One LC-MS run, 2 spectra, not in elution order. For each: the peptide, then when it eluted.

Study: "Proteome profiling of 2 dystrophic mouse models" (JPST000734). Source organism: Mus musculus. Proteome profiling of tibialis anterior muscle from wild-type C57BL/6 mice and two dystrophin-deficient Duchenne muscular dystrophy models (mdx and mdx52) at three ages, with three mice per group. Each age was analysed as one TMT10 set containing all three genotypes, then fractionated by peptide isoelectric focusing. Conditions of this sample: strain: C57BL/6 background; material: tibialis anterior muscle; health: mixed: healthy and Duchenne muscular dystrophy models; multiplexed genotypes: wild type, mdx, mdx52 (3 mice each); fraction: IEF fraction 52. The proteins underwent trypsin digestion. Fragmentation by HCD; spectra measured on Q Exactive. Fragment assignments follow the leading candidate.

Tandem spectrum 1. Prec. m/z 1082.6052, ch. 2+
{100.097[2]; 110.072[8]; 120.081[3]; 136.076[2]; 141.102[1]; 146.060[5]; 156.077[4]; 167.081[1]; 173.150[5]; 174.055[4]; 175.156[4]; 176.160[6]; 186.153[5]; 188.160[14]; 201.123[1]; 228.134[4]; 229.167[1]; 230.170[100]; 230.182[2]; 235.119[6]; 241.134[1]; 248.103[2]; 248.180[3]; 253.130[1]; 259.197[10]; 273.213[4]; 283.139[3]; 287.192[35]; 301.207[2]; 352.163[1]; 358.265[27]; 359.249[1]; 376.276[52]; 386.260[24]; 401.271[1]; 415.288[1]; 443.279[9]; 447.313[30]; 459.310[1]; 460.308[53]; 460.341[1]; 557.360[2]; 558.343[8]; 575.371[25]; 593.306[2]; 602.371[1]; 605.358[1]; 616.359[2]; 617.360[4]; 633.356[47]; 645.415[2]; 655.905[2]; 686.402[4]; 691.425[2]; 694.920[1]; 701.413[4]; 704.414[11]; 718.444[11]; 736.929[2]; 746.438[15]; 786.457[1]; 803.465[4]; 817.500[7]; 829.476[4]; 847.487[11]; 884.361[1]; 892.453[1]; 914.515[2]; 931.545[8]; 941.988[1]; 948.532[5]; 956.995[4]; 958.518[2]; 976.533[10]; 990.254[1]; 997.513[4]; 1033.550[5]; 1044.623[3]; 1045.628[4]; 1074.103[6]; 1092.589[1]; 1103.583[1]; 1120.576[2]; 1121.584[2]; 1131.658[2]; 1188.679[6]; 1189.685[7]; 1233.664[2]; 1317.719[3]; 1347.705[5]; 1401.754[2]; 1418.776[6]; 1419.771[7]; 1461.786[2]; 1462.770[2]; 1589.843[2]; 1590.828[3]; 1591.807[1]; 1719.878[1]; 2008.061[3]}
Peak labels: y1 376.28; y2 447.31; y3 575.37; y4 704.41; y5 817.50; y6 931.55; y7 1044.62; y8 1131.66; y9 1188.68; y10 1317.72; y11 1418.78; b1 287.19; b2 386.26; b3 443.28; b4 633.36; b5 746.44; b6 847.49; b7 976.53; b8 1033.55; b9 1120.58; b10 1233.66; b11 1347.71; b13 1589.84; y1-17 359.25; y3-18 557.36; y3-17 558.34; y4-18 686.40; y6-17 914.52; y11-17 1401.75; b6-18 829.48; b7-18 958.52; a1 259.20; a2 358.27; a3 415.29; a4 605.36; a5 718.44; a7 948.53; a9 1092.59; p-17^2+ 1074.10; SL internal 201.12; LN internal 228.13; GW(kyn) internal 248.10; intact tag 230.17; y7 M+1 1045.63; b9 M+1 1121.58; y9 M+1 1189.69; y11 M+1 1419.77
Top hit: (tmt)-GVGW(kyn)LTEGSLNLEQAK(tmt) (0.90)
Elution time: 53.2 minutes

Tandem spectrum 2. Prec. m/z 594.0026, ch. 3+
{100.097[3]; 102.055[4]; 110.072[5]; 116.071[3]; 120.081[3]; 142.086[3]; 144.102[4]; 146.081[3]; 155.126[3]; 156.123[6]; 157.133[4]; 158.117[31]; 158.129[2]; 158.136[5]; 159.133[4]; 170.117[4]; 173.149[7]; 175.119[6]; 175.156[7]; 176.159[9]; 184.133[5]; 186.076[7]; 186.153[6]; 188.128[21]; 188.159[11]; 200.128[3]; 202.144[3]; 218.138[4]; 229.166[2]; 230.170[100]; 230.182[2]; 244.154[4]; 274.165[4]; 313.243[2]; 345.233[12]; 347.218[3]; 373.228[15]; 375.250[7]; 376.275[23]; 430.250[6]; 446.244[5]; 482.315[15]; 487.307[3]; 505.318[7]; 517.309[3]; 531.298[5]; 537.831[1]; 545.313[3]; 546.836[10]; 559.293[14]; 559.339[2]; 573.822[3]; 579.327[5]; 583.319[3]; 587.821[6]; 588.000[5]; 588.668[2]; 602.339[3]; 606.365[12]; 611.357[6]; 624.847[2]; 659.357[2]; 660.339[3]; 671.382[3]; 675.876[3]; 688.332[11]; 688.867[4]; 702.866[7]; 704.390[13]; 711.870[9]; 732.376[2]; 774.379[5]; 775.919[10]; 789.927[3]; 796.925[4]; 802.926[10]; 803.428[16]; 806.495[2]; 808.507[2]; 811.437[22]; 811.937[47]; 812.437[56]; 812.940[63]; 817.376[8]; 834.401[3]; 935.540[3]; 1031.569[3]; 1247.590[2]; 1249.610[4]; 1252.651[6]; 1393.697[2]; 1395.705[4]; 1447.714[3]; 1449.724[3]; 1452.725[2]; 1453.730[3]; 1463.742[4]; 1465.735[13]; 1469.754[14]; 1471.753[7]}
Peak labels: y1 376.28; y2 505.32; y3 606.37; y4^2+ 482.32; y5^2+ 546.84; y6^2+ 611.36; y7^2+ 675.88; y8^2+ 704.39; b1 373.23; b2 430.25; b3 559.29; b4 688.33; b5 817.38; b6^2+ 587.82; b8^2+ 702.87; y2-18 487.31; y2-18^2+ 244.15; y5-18^2+ 537.83; a1 345.23; a3 531.30; a4 660.34; p-18^3+ 588.00; immonium E 102.06; intact tag 230.17
Top hit: (tmt)-E(me)GEEEK(tmt)TEK(tmt) (0.90)
Elution time: 21.4 minutes